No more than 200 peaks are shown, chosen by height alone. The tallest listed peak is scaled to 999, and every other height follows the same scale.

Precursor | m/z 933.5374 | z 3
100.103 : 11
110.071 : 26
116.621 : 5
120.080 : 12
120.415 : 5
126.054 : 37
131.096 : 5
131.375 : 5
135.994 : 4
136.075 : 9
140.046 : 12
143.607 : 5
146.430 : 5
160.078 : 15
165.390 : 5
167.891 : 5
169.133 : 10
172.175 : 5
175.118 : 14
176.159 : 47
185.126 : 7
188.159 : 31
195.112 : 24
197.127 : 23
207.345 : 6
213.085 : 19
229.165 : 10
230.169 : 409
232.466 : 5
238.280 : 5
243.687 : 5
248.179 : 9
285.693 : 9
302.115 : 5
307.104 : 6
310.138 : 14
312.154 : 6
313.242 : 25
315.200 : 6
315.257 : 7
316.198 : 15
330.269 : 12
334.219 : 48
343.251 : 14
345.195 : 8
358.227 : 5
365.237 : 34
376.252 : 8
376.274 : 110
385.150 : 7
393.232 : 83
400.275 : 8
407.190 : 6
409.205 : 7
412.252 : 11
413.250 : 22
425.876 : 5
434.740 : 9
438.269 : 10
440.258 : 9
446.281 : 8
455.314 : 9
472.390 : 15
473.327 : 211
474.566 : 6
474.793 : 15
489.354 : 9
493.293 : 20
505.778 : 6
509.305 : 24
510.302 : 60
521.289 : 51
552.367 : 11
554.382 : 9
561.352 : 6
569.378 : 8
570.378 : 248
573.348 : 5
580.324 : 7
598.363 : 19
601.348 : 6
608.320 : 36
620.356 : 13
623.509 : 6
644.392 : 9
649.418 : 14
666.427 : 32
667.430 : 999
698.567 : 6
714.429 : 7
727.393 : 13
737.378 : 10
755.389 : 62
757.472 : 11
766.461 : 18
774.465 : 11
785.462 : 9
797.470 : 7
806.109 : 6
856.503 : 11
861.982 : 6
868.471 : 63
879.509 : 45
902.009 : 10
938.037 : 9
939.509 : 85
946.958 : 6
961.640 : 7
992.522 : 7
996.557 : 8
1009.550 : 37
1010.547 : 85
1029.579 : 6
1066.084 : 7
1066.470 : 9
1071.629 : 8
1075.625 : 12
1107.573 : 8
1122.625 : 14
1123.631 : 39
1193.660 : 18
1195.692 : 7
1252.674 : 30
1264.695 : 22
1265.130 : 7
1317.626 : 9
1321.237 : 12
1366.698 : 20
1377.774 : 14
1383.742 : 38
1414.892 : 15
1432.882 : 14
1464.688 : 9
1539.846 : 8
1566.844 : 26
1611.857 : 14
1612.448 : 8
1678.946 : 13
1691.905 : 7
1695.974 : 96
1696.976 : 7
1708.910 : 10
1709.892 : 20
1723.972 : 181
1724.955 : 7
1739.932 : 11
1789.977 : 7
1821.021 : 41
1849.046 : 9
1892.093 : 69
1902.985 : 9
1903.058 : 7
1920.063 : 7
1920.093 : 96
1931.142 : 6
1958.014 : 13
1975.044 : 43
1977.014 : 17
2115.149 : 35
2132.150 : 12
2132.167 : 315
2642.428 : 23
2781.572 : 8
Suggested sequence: [TMT6plex]-YQSFLAALENK[TMT6plex]PVPDPPPK[TMT6plex]
Match probability: 99%
Backbone bonds with an ion: 17 of 18 | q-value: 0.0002 | Residues whose order the peaks leave open: P14-D15
What each peak is: 120.080 = immonium F, 136.075 = immonium Y, 169.133 = internal PV-CO, 185.126 = internal LA, 195.112 = internal PP, 197.127 = internal PV, 213.085 = internal PD, 230.169 = intact tag, 285.693 = y3++, 310.138 = internal PDP, 312.154 = internal VPD, 334.219 = y4++, 365.237 = a1, 376.274 = y1, 393.232 = b1, 407.190 = internal PDPP, 409.205 = internal PVPD, 440.258 = y6++, 455.314 = y2-H2O, 473.327 = y2, 493.293 = a2, 521.289 = b2, 552.367 = y3-H2O, 554.382 = internal K[TMT6plex]PV, 570.378 = y3, 580.324 = a3, 601.348 = internal ENK[TMT6plex], 608.320 = b3, 649.418 = y4-H2O, 667.430 = y4, 714.429 = internal LENK[TMT6plex], 727.393 = a4, 737.378 = b4-H2O, 755.389 = b4, 868.471 = b5, 879.509 = y6, 902.009 = b12-H2O++, 939.509 = b6, 1010.547 = b7, 1075.625 = y8, 1123.631 = b8, 1252.674 = b9, 1432.882 = y9, 1695.974 = a11, 1696.976 = a11 isotope, 1723.972 = b11, 1821.021 = b12, 1892.093 = a13, 1903.058 = b13-NH3, 1920.093 = b13, 1931.142 = y14, 2115.149 = b15-NH3, 2132.167 = b15

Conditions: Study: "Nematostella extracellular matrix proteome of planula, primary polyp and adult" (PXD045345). Biological source: Nematostella vectensis. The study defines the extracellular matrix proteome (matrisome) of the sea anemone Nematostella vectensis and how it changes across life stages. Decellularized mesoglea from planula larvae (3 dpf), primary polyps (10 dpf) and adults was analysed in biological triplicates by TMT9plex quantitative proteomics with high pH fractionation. Recorded for this sample: material: decellularized mesoglea (extracellular matrix). Protein digestion was performed with trypsin. MS instrument: Q Exactive.